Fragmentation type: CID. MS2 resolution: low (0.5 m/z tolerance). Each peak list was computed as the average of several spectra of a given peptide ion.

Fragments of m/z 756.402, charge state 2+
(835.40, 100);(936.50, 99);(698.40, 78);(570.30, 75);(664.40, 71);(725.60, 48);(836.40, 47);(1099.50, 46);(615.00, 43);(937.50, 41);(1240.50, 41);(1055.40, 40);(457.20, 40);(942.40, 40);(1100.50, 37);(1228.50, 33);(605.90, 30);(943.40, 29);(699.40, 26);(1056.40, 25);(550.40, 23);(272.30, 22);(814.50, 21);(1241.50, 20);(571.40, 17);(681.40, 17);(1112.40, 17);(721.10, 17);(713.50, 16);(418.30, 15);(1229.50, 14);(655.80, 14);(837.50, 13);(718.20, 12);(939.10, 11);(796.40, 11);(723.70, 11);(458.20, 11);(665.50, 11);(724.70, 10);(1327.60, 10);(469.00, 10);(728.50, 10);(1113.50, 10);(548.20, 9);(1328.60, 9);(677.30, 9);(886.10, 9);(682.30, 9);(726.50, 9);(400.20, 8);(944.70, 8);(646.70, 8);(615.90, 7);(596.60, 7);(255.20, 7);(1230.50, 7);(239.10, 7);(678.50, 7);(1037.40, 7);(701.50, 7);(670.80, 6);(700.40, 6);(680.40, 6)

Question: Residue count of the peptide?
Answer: A total of 13 residues.

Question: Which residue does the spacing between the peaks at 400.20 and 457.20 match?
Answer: The peaks are 57.00 apart, matching glycine (G) with residue mass 57.02.

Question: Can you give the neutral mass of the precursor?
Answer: It is 1510.789 Da, since (m/z − 1.00728) × 2 gives that value.

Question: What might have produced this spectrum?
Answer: ALVEYTHQLGQPR
Posterior probability: 99%
Runners-up: none

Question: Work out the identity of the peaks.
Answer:
272.30 → y2 +PR
400.20 → y3 +Q
457.20 → y4 +G
570.30 → y5 +L
698.40 → y6 +Q
835.40 → y7 +H
418.30 → y7^2
936.50 → y8 +T
469.00 → y8^2
1099.50 → y9 +Y
550.40 → y9^2
1228.50 → y10 +E
615.00 → y10^2
1327.60 → y11 +V
664.40 → y11^2
721.10 → y12^2 +L
677.30 → b6
814.50 → b7 +H
942.40 → b8 +Q
1055.40 → b9 +L
1112.40 → b10 +G
1240.50 → b11 +Q
255.20 → y2-17
680.40 → y6-18
681.40 → y6-17
796.40 → b7-18
1037.40 → b9-18
548.20 → a5
458.20 → y4 M+1
571.40 → y5 M+1
682.30 → y6-17 M+1
699.40 → y6 M+1
836.40 → y7 M+1
937.50 → y8 M+1
943.40 → b8 M+1
1056.40 → b9 M+1
1100.50 → y9 M+1
1113.50 → b10 M+1
1229.50 → y10 M+1
1241.50 → b11 M+1
1328.60 → y11 M+1

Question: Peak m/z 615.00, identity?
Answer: m/z 615.00 = y10^2; the last 10 residues (EYTHQLGQPR), charge 2+.

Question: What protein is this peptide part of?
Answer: RecBCD enzyme subunit RecC (recC, P07648), residues 171 to 183.